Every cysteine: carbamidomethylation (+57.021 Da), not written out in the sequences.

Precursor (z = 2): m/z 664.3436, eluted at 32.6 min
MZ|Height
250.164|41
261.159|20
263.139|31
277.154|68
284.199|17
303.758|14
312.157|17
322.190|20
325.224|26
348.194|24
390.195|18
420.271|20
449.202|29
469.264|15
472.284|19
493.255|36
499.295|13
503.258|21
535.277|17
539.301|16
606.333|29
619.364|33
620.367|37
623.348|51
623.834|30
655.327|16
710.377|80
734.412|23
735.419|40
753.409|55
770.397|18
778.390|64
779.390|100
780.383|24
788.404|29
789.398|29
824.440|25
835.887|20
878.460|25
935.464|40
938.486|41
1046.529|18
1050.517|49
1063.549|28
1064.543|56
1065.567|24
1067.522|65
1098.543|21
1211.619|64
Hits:
1. FLENAFLFGNR, 0.99
Monoisotopic mass: 1326.6721 Da | Matched intensity: 22% | Bonds covered: 6 of 10 | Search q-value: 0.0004 | Source protein: Glycogen synthase (glgA, Q1DCS0) | Protein positions: 86-96 | Organism: Myxococcus xanthus | Neutral mass: 1326.673 Da | Cleavage: one end was not made by the enzyme
Assigned peaks:
261.159 → b2
390.195 → b3
493.255 → y4
606.333 → y5
655.327 → precursor-H2O++
753.409 → y6
824.440 → y7
938.486 → y8
1050.517 → y9-NH3
1067.522 → y9

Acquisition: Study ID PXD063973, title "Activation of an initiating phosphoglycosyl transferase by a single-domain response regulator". In terms of species, the sample is from Myxococcus xanthus DK 1622. Conditions of this sample: strain: DK1622 background; material: cells. Protease used: trypsin. Measured on Orbitrap Exploris 480 (HCD).